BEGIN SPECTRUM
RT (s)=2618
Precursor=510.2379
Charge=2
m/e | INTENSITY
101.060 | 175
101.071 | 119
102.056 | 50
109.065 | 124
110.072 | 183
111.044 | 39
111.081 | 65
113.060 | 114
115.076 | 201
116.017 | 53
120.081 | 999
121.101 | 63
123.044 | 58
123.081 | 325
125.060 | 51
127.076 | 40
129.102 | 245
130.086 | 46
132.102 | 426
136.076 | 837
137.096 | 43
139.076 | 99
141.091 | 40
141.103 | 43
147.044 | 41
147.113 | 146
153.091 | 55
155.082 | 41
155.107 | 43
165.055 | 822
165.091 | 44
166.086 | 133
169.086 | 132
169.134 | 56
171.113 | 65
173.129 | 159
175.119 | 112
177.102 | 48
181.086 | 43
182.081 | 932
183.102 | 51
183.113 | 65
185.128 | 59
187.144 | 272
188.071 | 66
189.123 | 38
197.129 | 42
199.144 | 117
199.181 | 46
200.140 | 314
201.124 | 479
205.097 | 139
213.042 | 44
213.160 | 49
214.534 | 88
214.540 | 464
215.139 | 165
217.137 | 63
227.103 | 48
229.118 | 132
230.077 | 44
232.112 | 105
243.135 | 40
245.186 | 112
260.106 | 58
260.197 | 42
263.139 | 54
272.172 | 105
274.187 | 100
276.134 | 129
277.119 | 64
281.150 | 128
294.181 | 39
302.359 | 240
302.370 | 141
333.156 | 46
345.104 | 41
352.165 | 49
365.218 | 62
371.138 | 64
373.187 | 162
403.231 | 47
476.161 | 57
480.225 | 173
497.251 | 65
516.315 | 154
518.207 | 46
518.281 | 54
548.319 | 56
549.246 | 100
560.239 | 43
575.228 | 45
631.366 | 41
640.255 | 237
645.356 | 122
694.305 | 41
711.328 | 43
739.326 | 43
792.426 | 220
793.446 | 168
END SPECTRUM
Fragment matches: y1 +Y 182.081, y2 +V 281.150, b2 +FG 205.097, b3 +F 352.165, b4 +Q 480.225, b5 +C[+57.0215] 640.255, b6 +V 739.326, y2-H2O 263.139, a2 177.102, a6 711.328, internal-GFQ 333.156, immonium Q 101.071, immonium F 120.081, immonium Y 136.076
Candidate: FGFQC[+57.0215]VVY - 99%
Formula: C49H66N10O12S
Theoretical neutral mass: 1018.4582 Da
Mass error: +2.9 ppm
Intensity explained: 28%
Cleavages seen: 6 of 7
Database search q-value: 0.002
Protein match: Tryptophan synthase beta chain (trpB, Q5ZVY4)
Protein positions: 131-138

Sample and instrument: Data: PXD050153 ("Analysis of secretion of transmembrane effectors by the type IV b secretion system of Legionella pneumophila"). The sample was obtained from Legionella pneumophila. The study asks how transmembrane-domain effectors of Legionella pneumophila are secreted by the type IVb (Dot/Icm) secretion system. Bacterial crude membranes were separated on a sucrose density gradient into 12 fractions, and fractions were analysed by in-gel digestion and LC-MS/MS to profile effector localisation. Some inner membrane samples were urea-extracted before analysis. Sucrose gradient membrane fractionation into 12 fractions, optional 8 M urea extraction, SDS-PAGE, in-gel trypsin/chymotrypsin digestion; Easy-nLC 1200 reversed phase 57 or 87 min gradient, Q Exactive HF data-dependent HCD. Digestion protease: trypsin. The fragmentation method was HCD.